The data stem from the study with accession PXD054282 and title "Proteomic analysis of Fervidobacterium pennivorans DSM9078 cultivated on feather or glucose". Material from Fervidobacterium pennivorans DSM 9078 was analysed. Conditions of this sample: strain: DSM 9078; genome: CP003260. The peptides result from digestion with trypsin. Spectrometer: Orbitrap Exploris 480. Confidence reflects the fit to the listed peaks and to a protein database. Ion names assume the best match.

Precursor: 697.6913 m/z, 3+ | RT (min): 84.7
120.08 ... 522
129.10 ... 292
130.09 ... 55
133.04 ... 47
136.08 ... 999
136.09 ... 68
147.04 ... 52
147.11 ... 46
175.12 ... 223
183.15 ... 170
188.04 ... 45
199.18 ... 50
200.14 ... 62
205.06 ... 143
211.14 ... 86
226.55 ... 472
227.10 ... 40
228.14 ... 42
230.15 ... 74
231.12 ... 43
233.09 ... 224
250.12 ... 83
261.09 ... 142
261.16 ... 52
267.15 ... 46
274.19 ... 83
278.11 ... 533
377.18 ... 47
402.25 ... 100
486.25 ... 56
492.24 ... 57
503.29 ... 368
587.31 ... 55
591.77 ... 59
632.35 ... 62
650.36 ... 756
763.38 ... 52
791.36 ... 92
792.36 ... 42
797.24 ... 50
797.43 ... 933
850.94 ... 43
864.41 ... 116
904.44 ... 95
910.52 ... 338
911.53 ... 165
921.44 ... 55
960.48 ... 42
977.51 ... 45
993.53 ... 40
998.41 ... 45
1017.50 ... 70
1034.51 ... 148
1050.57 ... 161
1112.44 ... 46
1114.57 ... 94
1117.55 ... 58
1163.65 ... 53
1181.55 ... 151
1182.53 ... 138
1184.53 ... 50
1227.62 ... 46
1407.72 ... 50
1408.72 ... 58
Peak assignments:
  120.08 immonium F
  136.08 immonium Y
  175.12 y1
  200.14 int(NI-CO)
  205.06 int(GM(ox))
  228.14 int(NI)
  230.15 int(TK)
  250.12 a2
  261.09 b2-NH3
  261.16 int(IF)
  274.19 y2
  278.11 b2
  377.18 int(FTQ)
  402.25 y3
  486.25 int(KDEI)
  492.24 b4
  503.29 y4
  632.35 y5-H2O
  650.36 y5
  797.43 y6
  850.94 y14^2
  864.41 b7
  910.52 y7
  1034.51 b9
  1114.57 y9
  1117.55 b10-CH4SO
  1181.55 b10
  1407.72 y12-CH4SO
  1408.72 y12-CH4SO M+1
Leading candidate: YNITKDEIGM(ox)IFFTQVR (prob. 99%)
Formula: C95H147N23O28S | Mass error: +0.7 ppm | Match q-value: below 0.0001 | Source protein: 3-oxoacyl-(Acyl-carrier-protein) synthase III (Ferpe_0636, H9UB72) | Position in protein: 239-255 | Observed mass: 2090.052 Da | Stretches of unproven order: Y1-N2, K5-E7